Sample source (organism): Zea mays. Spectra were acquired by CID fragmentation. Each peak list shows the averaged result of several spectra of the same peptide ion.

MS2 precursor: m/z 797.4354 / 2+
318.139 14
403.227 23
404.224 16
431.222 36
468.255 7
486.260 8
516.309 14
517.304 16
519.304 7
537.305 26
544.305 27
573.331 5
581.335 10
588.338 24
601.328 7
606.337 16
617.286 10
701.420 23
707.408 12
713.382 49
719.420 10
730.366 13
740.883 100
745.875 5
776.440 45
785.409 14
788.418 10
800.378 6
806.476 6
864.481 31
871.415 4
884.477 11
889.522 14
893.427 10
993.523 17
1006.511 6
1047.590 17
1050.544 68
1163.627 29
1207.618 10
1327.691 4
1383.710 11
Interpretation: LPGYLGEYLALTGAR
Posterior probability: 0.99
Mods: none
Elemental formula: C74H116N18O21
Theoretical neutral mass: 1592.8562 Da
Matched intensity: 63%
Cleavages seen: 9 of 14
Peak assignments:
* 318.139 = int. PGY
* 403.227 = a4
* 431.222 = b4
* 516.309 = a5
* 517.304 = y5
* 544.305 = b5
* 573.331 = a6
* 588.338 = y6
* 601.328 = b6
* 617.286 = int. PGYLGE
* 701.420 = y7
* 730.366 = b7
* 740.883 = y14(2+)
* 788.418 = parent-18(2+)
* 864.481 = y8
* 893.427 = b8
* 993.523 = y9
* 1006.511 = b9
* 1050.544 = y10
* 1163.627 = y11
* 1383.710 = y13